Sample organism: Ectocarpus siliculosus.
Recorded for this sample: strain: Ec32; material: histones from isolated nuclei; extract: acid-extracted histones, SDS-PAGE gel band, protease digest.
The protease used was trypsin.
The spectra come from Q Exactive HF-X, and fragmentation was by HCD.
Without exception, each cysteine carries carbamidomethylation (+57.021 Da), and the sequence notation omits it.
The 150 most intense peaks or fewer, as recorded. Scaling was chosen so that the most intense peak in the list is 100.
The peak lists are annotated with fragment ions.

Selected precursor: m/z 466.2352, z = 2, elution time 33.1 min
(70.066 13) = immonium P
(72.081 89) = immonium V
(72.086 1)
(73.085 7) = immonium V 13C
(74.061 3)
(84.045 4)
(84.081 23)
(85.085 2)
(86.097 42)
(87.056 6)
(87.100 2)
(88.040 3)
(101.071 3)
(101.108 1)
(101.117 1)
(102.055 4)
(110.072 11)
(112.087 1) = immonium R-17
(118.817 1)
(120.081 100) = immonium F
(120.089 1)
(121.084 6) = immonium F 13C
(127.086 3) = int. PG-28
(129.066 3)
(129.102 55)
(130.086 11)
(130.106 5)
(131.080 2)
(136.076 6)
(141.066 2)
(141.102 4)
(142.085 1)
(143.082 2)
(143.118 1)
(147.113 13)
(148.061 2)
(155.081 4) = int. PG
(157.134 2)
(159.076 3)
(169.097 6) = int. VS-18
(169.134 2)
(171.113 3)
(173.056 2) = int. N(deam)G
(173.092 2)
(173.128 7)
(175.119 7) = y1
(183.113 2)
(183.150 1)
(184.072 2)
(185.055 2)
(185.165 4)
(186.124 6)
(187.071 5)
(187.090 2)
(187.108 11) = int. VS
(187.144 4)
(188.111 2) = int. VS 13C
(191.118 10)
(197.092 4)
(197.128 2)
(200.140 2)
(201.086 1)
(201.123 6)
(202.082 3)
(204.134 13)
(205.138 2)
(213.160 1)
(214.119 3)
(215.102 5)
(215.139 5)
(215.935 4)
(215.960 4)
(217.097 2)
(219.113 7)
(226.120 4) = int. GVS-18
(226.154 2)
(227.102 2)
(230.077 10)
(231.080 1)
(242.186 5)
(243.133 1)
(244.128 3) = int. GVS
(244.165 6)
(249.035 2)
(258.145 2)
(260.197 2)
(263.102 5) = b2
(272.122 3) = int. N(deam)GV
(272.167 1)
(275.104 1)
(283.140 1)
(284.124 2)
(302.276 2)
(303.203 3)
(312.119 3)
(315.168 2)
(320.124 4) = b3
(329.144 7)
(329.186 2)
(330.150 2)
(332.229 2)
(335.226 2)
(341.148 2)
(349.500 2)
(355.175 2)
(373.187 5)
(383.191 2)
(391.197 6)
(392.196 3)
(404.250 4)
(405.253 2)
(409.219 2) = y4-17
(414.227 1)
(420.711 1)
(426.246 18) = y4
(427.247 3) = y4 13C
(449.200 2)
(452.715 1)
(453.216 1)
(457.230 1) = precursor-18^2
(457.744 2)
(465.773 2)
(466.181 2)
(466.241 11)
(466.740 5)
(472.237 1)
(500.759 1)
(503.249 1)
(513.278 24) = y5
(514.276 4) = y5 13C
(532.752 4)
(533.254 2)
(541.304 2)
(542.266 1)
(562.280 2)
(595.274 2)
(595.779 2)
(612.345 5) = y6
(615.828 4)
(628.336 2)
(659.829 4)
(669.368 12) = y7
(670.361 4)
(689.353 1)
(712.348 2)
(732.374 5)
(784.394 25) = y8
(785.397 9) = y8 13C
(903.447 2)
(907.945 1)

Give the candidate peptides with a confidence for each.
FN(deam)GVSPGPR, probability 0.99